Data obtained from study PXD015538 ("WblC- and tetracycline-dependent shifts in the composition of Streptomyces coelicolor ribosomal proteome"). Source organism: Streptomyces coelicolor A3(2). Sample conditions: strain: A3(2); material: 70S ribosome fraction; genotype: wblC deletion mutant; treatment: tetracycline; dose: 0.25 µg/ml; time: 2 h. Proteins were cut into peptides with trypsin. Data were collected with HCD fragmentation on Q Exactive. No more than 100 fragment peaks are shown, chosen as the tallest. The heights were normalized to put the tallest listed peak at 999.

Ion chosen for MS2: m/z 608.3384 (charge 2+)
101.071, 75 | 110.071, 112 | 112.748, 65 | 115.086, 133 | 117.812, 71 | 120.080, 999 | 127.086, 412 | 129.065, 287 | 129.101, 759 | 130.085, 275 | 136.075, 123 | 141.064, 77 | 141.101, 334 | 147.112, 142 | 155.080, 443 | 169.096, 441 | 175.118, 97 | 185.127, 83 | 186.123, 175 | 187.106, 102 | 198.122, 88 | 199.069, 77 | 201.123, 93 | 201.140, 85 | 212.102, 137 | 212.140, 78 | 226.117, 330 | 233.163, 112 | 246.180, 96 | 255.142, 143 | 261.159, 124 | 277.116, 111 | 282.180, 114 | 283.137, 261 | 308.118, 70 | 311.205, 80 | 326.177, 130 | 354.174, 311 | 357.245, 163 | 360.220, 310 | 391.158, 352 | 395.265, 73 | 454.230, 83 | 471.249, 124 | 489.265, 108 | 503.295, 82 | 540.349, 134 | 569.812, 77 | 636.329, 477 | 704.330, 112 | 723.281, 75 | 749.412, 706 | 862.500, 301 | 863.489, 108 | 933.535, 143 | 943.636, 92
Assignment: AGGPALLFENVK
Probability: 99%
Chemical formula: C56H90N14O16; Theoretical neutral mass: 1214.6659 Da; Error: -3.0 ppm; Explained intensity: 78%; Bond coverage: 9 of 11; Source protein: Decarboxylase SCD69.10 (SCO4490, Q9KYP3); Organism: Streptomyces coelicolor; Neutral mass: 1214.662 Da; Residues the ladder does not order: A1-G2, G3-P4
Identified fragments: y1 +K 147.112, y2 +V 246.180, y3 +N 360.220, y4 +E 489.265, y5 +F 636.329, y6 +L 749.412, y7 +L 862.500, y8 +A 933.535, b2 +AG 129.065, b4 +GP 283.137, b5 +A 354.174, y1-H2O 129.101, y1-NH3 130.085, y4-H2O 471.249, a2 101.071, a4 255.142, a5 326.177, int. GP-CO 127.086, int. PA-CO 141.101, int. GP 155.080, int. PA 169.096, int. AL 185.127, int. GGP 212.102, int. GPA 226.117, int. LF-CO 233.163, int. LF 261.159, int. FE 277.116, int. PAL 282.180, int. FEN 391.158, int. PALL 395.265, immonium F 120.080